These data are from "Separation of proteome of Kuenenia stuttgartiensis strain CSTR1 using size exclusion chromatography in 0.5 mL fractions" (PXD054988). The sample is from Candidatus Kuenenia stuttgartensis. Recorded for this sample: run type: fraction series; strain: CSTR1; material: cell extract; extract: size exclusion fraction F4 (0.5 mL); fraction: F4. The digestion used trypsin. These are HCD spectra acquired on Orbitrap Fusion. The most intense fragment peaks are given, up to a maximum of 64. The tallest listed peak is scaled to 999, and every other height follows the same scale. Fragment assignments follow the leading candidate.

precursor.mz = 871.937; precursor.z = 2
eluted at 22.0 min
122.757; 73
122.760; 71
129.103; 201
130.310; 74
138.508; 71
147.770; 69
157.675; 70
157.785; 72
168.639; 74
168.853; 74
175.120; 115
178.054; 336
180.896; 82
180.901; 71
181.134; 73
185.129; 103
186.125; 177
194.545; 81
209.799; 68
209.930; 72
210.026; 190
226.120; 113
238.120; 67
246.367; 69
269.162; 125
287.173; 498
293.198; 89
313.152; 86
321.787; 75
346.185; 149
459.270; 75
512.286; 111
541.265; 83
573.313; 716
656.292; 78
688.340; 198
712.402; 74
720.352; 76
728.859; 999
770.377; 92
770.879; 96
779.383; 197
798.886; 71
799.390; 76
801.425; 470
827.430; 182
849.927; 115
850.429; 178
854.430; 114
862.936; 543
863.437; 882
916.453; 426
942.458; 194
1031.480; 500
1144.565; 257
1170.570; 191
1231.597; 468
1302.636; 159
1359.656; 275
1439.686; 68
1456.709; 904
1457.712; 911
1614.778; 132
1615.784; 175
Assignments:
* 728.859 = y14^2
* 1457.712 = y14 iso1
* 1456.709 = y14
* 863.437 = prec-18^2 iso1
* 573.313 = y5
* 862.936 = prec-18^2
* 1031.480 = y9
* 287.173 = b3
* 801.425 = y7
* 1231.597 = y11
* 916.453 = y8
* 1359.656 = y13
* 1144.565 = y10
* 688.340 = y6
* 779.383 = y15^2
* 942.458 = b10
* 1170.570 = b12
* 827.430 = b9
* 186.125 = b2
* 1615.784 = y16 iso1
* 1302.636 = y12
* 346.185 = y3
* 1614.778 = y16
* 269.162 = b3-18
* 175.120 = y1
* 226.120 = internal-PGA
* 512.286 = b6
* 770.879 = y15-18^2 iso1
* 770.377 = y15-18^2
* 313.152 = internal-GTPG
* 541.265 = internal-PGASID
* 720.352 = y14-17^2
* 799.390 = y16-18^2 iso1
* 459.270 = y4
* 712.402 = b8
* 798.886 = y16-18^2
* 1439.686 = y14-17
Best hit: KGTPGASIDDIDNLGNR, 0.99
Formula: C71H119N23O28; Calculated mass: 1741.8595 Da; Cleavages seen: 15 of 16; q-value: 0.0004; Protein: DNA-directed RNA polymerase subunit beta (rpoB, Q1Q128); Location: 367-383; Taxon: Kuenenia stuttgartiensis; Neutral mass: 1741.859 Da; Order not fixed by the main ion series: G15-N16